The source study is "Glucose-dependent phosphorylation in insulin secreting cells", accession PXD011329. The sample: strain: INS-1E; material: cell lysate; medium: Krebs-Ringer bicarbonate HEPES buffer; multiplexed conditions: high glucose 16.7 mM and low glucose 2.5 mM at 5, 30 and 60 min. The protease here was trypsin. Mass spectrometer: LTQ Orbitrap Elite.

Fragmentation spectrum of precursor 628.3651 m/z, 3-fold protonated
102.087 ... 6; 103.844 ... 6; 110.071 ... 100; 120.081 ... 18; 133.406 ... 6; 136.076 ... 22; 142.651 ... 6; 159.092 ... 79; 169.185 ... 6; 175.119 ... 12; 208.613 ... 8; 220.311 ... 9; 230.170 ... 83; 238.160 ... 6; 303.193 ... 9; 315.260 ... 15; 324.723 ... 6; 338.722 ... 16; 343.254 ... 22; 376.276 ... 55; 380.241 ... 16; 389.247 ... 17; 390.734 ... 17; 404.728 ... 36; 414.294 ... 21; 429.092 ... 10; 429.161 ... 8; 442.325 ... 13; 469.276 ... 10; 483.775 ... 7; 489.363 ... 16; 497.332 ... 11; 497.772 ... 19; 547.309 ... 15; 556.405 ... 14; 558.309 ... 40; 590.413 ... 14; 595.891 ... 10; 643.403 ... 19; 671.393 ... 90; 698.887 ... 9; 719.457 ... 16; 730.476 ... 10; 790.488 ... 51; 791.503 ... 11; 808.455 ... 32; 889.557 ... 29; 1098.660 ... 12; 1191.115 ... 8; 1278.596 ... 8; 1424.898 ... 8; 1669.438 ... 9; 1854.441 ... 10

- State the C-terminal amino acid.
  Lysine, K.

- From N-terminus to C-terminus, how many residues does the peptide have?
  Length: 12 residues.

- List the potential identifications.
  [TMT6plex]-EQALHWVAETLK[TMT6plex]
Match confidence: 99%

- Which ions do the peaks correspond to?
  H immonium = 110.071; W immonium = 159.092; tag ion = 230.170; y1 = 376.276; b5++ = 404.728; y2 = 489.363; b6++ = 497.772; b7++ = 547.309; b3 = 558.309; y3 = 590.413; a4 = 643.403; b4 = 671.393; y4 = 719.457; y5 = 790.488; b5 = 808.455; y6 = 889.557